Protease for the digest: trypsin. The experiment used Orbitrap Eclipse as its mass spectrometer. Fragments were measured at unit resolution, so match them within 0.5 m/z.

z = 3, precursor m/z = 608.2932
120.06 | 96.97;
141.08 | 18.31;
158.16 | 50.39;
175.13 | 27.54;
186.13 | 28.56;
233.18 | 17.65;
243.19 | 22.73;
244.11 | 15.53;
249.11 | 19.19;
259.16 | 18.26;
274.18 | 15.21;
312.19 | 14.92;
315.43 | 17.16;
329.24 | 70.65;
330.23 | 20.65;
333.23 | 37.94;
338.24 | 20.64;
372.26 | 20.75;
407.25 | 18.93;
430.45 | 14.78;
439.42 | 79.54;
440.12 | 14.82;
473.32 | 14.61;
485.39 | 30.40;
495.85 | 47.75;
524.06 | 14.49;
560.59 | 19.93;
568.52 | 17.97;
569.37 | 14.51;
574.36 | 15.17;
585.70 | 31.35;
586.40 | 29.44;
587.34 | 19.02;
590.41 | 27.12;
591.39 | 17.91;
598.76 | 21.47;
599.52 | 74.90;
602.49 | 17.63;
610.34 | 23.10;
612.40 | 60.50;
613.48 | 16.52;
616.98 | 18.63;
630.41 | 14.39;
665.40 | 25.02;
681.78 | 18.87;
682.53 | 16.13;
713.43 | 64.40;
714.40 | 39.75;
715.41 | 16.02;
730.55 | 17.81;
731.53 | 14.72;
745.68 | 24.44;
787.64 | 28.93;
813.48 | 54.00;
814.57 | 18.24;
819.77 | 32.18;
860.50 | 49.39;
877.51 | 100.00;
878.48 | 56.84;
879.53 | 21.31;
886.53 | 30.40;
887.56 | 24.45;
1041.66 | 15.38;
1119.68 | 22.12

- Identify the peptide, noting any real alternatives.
  - NAFEEIEIPDTKNM[Oxidation]R (prob. 99%)

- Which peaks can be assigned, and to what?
  immonium F = 120.06 | a2 = 158.16 | y1 = 175.13 | b2 = 186.13 | b3 = 333.23 | y7-H2O(2+) = 430.45 | y7(2+) = 439.42 | y8(2+) = 495.85 | y9(2+) = 560.59 | prec-H2O(3+) = 602.49 | y10(2+) = 616.98 | b11(2+) = 630.41 | y5 = 665.40 | y13(2+) = 819.77 | y7 = 877.51 | y7 13C = 878.48 | y9 = 1119.68

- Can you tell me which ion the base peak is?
  m/z 877.51 is identified as y7, representing the last 7 residues (PDTKNMR), charge 1+.

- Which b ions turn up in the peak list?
  b2, b3 and b11.